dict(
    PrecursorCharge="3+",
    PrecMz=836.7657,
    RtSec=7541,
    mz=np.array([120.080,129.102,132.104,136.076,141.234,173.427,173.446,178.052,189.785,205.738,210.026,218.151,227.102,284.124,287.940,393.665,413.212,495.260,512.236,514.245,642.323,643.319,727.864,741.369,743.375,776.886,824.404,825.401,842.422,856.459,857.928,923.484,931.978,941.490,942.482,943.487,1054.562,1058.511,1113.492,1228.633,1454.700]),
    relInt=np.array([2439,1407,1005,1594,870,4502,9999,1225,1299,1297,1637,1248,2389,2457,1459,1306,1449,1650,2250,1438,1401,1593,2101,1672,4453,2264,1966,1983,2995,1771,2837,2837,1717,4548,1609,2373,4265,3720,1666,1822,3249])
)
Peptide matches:
* FSHLQQTVLPEGLDSITFYNAK (99%)
Modified residues: none; Theoretical neutral mass: 2507.2696 Da; Mass error: +2.2 ppm; Intensity explained: 59%; Species: Mus musculus; Precursor neutral mass: 2507.275 Da
Identified fragments: 941.490: b8 | 743.375: y6 | 1054.562: b9 | 1058.511: y9 | 1454.700: y13 | 842.422: b7 | 923.484: b8-H2O | 284.124: PEG internal | 120.080: imm F | 227.102: PE internal | 943.487: y8 | 512.236: PEGLD internal | 727.864: y13++ | 825.401: b7-NH3 | 824.404: b7-H2O | 1228.633: y11 | 856.459: y7 | 741.369: b6 | 495.260: y4 | 136.076: imm Y | 129.102: y1-H2O | 642.323: y5 | 218.151: y2

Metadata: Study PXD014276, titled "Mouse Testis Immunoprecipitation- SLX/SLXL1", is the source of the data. organism=Mus musculus. Experimental condition: material: testis lysate; treatment: SLX/SLXL1 antibody immunoprecipitation. Enzyme: trypsin. These are HCD spectra.